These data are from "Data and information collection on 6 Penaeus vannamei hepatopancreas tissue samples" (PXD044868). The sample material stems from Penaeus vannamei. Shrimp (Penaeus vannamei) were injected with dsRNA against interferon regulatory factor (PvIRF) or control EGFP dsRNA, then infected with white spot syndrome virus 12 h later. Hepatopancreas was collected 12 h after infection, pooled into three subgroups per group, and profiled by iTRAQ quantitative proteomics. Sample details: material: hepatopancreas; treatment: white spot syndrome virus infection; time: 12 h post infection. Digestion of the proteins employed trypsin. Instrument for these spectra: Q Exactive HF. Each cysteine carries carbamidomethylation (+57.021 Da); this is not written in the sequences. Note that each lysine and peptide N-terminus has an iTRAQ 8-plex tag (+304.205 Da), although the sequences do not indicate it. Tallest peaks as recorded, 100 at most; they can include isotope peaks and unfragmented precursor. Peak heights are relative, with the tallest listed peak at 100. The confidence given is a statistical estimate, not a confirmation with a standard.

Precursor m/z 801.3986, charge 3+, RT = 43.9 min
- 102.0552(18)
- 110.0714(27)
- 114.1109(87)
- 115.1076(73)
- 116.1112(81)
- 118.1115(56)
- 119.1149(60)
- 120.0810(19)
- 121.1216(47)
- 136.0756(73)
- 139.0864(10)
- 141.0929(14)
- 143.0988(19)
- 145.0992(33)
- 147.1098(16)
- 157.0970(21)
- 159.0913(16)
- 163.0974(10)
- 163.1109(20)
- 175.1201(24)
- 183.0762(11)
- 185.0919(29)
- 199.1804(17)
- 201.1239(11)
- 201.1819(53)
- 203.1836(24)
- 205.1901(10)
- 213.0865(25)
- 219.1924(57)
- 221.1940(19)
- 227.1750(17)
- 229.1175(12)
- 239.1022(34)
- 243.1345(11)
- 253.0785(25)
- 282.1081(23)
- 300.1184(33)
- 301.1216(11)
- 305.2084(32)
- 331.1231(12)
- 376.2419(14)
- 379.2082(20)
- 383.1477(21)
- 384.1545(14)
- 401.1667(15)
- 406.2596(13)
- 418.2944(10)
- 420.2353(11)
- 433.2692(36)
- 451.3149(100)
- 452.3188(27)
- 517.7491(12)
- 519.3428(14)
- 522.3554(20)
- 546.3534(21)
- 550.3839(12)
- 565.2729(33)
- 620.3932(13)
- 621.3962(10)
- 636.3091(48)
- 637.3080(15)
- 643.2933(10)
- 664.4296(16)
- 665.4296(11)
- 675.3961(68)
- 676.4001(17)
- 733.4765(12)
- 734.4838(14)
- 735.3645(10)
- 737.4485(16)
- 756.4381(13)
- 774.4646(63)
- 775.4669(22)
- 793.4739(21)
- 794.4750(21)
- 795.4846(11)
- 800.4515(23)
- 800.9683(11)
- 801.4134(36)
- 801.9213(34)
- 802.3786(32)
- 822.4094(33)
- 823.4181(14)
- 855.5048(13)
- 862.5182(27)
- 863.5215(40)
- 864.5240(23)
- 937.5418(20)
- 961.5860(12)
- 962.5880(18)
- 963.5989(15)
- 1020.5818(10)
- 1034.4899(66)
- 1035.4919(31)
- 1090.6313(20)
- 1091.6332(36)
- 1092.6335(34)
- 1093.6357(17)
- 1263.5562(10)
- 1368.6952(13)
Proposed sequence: QLEVYTTGGDPDSVAGEFGR
ID confidence: 0.99
Also possible: none close
Monoisotopic mass: 2401.1704 Da
Error: +1.5 ppm
Explained intensity: 43%
Cleavages seen: 11 of 19
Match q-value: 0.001
Protein's organism: Penaeus vannamei
Observed mass: 2401.174 Da
Order taken from the database: Y5-T7, G8-D10, P11-D12, S13-V14, G16-E17, F18-G19
Matched peaks: 175.1201 [y1] | 379.2082 [y3] | 565.2729 [y5] | 636.3091 [y6] | 822.4094 [y8] | 1034.4899 [y10] | 517.7491 [y10^2] | 1263.5562 [y13] | 433.2692 [b1] | 546.3534 [b2] | 675.3961 [b3] | 774.4646 [b4] | 1368.6952 [b10] | 282.1081 [PDS-H2O internal] | 300.1184 [PDS internal] | 331.1231 [TGGD internal] | 102.0552 [E immonium] | 136.0756 [Y immonium] | 114.1109 [reporter] | 115.1076 [reporter] | 116.1112 [reporter] | 118.1115 [reporter] | 119.1149 [reporter] | 121.1216 [reporter] | 301.1216 [PDS internal M+1] | 637.3080 [y6 M+1] | 676.4001 [b3 M+1] | 775.4669 [b4 M+1] | 823.4181 [y8 M+1] | 1035.4919 [y10 M+1]